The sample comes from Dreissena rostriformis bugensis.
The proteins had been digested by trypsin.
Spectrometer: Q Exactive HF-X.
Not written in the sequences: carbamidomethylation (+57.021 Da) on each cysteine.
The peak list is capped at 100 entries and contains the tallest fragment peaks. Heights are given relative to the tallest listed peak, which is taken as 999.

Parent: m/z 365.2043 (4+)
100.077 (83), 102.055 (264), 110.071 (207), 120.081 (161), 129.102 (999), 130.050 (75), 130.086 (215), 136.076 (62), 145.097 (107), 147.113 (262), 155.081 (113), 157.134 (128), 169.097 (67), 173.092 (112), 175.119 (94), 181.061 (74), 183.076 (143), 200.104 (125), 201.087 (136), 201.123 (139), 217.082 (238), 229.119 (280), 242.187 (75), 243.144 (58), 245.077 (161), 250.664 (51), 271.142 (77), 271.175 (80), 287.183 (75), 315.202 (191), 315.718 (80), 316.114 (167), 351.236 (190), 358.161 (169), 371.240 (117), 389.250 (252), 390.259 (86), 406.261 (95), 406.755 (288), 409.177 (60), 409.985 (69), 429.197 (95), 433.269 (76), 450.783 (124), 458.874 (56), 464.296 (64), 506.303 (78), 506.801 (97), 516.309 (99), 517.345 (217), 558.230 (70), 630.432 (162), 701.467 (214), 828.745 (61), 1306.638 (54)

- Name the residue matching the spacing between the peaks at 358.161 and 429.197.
  The separation is 71.036, consistent with alanine (A) at residue mass 71.037.

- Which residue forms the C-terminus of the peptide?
  The residue is lysine (K).

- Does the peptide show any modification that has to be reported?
  Negative.

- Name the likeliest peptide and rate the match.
  LDEAEAQALKGGKK
Probability: 99%

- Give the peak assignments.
  102.055: immonium E, 129.102: y1-H2O, 130.086: y1-NH3, 147.113: y1, 173.092: int. EA-CO, 183.076: int. EA-H2O, 200.104: int. AQ, 201.087: int. EA, 201.123: a2, 217.082: int. DE-CO, 229.119: b2, 242.187: int. LK, 243.144: int. KGG, 245.077: int. DE, 250.664: y5-NH3^2, 271.142: int. AQA, 315.202: y3-NH3, 315.718: y6^2, 316.114: int. DEA, 351.236: y7^2, 358.161: b3, 371.240: y4-H2O, 389.250: y4, 406.755: y8-NH3^2, 429.197: b4, 450.783: y9^2, 506.303: y10-H2O^2, 506.801: y10-H2O^2 isotope, 517.345: y5, 630.432: y6, 701.467: y7

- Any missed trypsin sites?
  Missed sites: 2, after K10 and K13.

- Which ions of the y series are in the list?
  y1, y4, y5, y6, y7 and y9.

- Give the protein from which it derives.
  Myosin tail domain-containing protein (DPMN_036197, A0A9D4MAI0, Dreissena polymorpha), residues 1001 to 1014; the same sequence is also encoded elsewhere (other genes: 1).

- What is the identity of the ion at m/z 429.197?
  m/z 429.197: b4, the first 4 residues (LDEA), charge 1+.